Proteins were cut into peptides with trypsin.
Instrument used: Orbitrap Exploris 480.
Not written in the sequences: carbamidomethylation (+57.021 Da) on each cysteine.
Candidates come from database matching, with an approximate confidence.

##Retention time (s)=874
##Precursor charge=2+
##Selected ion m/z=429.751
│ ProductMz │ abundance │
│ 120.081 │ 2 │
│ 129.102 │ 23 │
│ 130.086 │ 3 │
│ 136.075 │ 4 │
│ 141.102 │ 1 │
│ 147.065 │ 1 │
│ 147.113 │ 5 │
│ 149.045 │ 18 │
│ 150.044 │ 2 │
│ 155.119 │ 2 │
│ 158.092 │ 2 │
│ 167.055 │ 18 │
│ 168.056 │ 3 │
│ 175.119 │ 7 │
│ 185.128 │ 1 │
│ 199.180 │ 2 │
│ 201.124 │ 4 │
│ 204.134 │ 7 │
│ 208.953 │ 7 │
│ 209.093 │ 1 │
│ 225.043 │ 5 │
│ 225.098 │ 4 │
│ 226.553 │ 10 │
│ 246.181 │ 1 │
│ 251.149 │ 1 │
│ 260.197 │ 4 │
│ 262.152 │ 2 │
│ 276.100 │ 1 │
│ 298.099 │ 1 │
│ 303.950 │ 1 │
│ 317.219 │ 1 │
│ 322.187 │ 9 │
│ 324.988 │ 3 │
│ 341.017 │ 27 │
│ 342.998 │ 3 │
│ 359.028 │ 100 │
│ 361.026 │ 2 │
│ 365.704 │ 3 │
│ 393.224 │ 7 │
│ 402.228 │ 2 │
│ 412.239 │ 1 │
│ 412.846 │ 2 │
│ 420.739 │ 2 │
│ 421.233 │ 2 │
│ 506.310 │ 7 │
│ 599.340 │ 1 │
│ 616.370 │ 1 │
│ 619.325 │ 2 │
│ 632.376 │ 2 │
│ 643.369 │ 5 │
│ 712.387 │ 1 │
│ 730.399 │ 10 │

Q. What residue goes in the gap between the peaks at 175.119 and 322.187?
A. Delta = 147.068; match: phenylalanine (F) (residue mass 147.068).

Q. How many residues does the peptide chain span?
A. Residue count: 7.

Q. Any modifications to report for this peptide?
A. No.

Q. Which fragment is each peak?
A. 120.081 is immonium F, 158.092 is y1-NH3, 175.119 is y1, 322.187 is y2, 365.704 is y6²⁺, 393.224 is y3, 421.233 is prec-NH3²⁺, 506.310 is y4, 643.369 is y5, 712.387 is y6-H2O, 730.399 is y6

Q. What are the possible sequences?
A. KSHIAFR 0.99

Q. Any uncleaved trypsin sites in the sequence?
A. 1, namely after K1.

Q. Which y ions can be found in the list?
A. y1, y2, y3, y4, y5 and y6.